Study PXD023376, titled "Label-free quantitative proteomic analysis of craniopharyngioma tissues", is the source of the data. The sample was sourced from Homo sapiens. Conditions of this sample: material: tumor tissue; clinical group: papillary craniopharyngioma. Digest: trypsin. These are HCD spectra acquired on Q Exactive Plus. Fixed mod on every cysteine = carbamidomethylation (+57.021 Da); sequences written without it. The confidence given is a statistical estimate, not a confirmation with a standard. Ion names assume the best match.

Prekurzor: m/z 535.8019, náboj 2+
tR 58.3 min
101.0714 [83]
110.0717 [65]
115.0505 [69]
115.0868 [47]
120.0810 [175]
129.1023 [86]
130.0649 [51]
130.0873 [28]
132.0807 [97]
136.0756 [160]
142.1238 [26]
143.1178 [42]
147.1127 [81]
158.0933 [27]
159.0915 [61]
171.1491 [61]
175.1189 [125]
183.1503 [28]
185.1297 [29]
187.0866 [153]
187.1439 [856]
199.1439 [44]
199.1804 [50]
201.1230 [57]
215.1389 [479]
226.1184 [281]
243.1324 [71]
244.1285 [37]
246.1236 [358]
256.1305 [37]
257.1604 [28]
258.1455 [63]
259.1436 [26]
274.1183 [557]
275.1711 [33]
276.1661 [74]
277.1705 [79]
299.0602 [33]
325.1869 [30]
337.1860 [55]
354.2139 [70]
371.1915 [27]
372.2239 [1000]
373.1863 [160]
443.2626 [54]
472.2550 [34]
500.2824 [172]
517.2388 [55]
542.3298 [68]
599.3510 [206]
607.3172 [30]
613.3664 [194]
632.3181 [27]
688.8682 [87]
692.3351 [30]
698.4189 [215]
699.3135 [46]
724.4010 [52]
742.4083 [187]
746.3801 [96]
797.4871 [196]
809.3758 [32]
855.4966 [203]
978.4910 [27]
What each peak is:
m/z 101.07: imm Q
m/z 129.10: y1-H2O
m/z 130.09: y1-NH3
m/z 147.11: y1
m/z 159.09: imm W
m/z 171.15: internal VV-CO
m/z 199.14: internal VV
m/z 226.12: internal PQ
m/z 246.12: a2
m/z 257.16: y2-H2O
m/z 258.15: y2-NH3
m/z 274.12: b2
m/z 275.17: y2
m/z 325.19: internal VGAP
m/z 354.21: y3-H2O
m/z 372.22: y3
m/z 373.19: b3
m/z 443.26: y4
m/z 472.26: b4
m/z 500.28: y5
m/z 599.35: y6
m/z 698.42: y7
m/z 797.49: y8
ID: SWVVVGAPQK
Probability correct: 99%
Close rivals: none found
Theoretical neutral mass: 1069.5920 Da
Share of listed intensity explained: 49%
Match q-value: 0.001
Species: Homo sapiens
Residues the ladder does not order: S1-W2